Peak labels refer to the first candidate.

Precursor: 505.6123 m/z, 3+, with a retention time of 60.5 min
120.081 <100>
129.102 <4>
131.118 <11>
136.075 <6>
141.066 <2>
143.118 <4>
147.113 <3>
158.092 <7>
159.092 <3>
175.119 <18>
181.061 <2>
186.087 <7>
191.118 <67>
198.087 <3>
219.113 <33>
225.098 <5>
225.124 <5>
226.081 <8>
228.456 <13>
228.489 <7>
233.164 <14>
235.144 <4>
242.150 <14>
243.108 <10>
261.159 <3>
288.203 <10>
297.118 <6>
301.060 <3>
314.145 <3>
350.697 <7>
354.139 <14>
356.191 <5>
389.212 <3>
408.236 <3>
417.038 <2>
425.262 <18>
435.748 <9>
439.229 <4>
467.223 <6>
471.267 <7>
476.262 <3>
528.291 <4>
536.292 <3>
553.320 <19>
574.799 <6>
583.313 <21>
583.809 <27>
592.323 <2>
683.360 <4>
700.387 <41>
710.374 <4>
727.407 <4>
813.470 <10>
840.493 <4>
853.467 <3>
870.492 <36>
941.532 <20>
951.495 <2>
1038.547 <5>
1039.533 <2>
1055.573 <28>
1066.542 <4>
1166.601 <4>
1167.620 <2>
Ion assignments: 120.081 imm F | 191.118 a2 | 700.387 y5 | 870.492 y7 | 219.113 b2 | 1055.573 y9 | 583.809 y10-NH3^2 | 941.532 y8 | 553.320 y4 | 175.119 y1 | 425.262 y3 | 242.150 internal IQ | 233.164 internal FI-CO | 243.108 internal QN | 288.203 y2 | 813.470 y6 | 435.748 y7^2 | 158.092 y1-NH3 | 186.087 internal NA | 471.267 y8^2 | 350.697 y5^2 | 356.191 internal IQN | 1038.547 y9-NH3 | 683.360 y5-NH3 | 528.291 y9^2 | 1166.601 y10-NH3 | 314.145 internal QNA | 536.292 y4-NH3 | 261.159 internal FI | 408.236 y3-NH3 | 853.467 y7-NH3 | 592.323 y10^2
Peptide candidates:
#1 AFIQNAGLFQHLR | confident
Formula: C70H107N21O17 | Error: -0.2 ppm | Bond coverage: 11 of 12 | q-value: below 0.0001 | Protein match: Zinc finger and SCAN domain-containing protein 31 (ZSCAN31, Q96LW9) | Protein positions: 359-371 | Species: Homo sapiens | Measured neutral mass: 1513.815 Da | Stretches of unproven order: A1-F2

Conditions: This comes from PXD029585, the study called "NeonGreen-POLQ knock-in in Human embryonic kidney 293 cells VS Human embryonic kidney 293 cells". The sample under study is from Homo sapiens. The sample: strain: HEK-293T; material: nuclear extract; extract: mNeonGreen-Trap immunoprecipitation. Protein cleavage by trypsin. MS/MS on Orbitrap Exploris 480, fragmentation by HCD.